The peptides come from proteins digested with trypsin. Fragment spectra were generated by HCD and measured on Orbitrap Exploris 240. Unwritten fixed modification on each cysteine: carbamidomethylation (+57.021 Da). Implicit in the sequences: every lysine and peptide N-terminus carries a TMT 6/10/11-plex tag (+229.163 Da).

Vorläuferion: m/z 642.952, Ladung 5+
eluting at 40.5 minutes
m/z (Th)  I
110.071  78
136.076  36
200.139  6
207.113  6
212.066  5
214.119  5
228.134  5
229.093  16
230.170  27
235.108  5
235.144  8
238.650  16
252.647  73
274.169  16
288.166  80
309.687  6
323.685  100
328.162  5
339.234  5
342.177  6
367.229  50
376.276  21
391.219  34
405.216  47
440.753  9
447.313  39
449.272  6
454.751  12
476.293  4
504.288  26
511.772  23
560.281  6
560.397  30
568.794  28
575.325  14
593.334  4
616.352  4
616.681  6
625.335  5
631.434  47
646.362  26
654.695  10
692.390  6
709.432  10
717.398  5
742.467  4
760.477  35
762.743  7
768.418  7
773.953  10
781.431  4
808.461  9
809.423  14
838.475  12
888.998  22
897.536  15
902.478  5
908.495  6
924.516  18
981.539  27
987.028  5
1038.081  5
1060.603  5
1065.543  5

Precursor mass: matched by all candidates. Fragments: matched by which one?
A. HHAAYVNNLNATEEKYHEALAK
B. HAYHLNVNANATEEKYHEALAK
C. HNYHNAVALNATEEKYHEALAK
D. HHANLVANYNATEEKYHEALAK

Answer: A, HHAAYVNNLNATEEKYHEALAK.

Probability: 99%
Fragment matches: Imm-H = 110.07 | Imm-Y = 136.08 | int(NL-CO) = 200.14 | int(AY-CO) = 207.11 | int(VN) = 214.12 | int(NL) = 228.13 | int(NN) = 229.09 | cleaved tag = 230.17 | int(AY) = 235.11 | b2++ = 252.65 | b3++ = 288.17 | b4++ = 323.69 | int(VNN) = 328.16 | a1 = 339.23 | int(NNL) = 342.18 | b1 = 367.23 | y1 = 376.28 | b5++ = 405.22 | y2 = 447.31 | y6++ = 449.27 | b6++ = 454.75 | a2 = 476.29 | b2 = 504.29 | b7++ = 511.77 | b8-NH3++ = 560.28 | y3 = 560.40 | b8++ = 568.79 | b3 = 575.33 | int(EEK) = 616.35 | y12+++ = 616.68 | b9++ = 625.34 | y4 = 631.43 | b4 = 646.36 | y13+++ = 654.70 | y14+++ = 692.39 | y8++ = 709.43 | int(TEEK) = 717.40 | y5-H2O = 742.47 | y5 = 760.48 | y16+++ = 768.42 | y9++ = 773.95 | a5 = 781.43 | b5 = 809.42 | y10++ = 838.48 | y11++ = 889.00 | y6 = 897.54 | b6 = 908.50 | y12++ = 924.52 | y13++ = 981.54 | y14++ = 1038.08 | y7 = 1060.60